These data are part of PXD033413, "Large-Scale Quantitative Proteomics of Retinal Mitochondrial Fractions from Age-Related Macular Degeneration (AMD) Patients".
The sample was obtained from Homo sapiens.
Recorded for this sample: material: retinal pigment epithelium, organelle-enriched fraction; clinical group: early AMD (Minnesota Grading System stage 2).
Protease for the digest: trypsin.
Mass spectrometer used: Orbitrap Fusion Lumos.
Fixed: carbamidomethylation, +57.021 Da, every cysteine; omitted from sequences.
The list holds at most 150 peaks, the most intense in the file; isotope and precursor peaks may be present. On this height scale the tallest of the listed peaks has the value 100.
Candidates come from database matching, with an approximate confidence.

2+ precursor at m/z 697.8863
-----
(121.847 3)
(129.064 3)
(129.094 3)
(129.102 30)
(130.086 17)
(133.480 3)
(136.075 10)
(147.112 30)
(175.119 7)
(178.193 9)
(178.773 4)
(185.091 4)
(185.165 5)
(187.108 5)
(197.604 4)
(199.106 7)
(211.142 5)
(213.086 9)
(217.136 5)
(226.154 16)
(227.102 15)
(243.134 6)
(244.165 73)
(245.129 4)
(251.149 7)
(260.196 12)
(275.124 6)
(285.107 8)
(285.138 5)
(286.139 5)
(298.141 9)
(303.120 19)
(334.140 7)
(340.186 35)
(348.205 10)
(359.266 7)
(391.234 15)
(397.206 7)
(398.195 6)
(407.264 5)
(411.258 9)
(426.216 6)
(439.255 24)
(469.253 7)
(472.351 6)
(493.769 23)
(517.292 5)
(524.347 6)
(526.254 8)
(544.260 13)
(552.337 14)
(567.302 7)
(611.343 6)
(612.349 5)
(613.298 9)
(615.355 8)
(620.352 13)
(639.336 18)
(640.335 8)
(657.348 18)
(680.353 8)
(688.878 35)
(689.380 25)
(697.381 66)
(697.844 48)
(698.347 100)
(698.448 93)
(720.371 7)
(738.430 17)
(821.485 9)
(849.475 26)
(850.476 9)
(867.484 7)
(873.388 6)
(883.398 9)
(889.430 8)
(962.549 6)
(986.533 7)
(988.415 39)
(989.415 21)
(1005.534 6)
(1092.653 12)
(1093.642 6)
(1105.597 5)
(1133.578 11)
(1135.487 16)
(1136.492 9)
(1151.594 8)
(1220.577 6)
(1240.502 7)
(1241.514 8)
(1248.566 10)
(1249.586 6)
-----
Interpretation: (fo)-HHLQIPIHFPK
Estimated probability: 80%
Observed mass: 1393.758 Da
Explained peaks: {"244.165": "y2", "688.878": "precursor-H2O++", "147.112": "y1", "129.102": "y1-H2O", "849.475": "b7-H2O", "689.380": "precursor-H2O++ M+1", "493.769": "b8-H2O++", "303.120": "b2", "639.336": "b5-H2O", "657.348": "b5", "738.430": "y6", "130.086": "y1-NH3", "226.154": "y2-H2O", "391.234": "y3", "544.260": "b4", "1092.653": "y9", "1133.578": "b9-H2O", "348.205": "PIH internal", "850.476": "b7-H2O M+1", "526.254": "b4-H2O", "285.107": "b2-H2O", "640.335": "b5-H2O M+1", "1151.594": "b9", "615.355": "y10++", "986.533": "b8-H2O", "567.302": "b9-H2O++", "867.484": "b7", "251.149": "HL internal", "398.195": "b3-H2O", "962.549": "y8-NH3", "275.124": "a2", "211.142": "IP internal", "245.129": "FP internal"}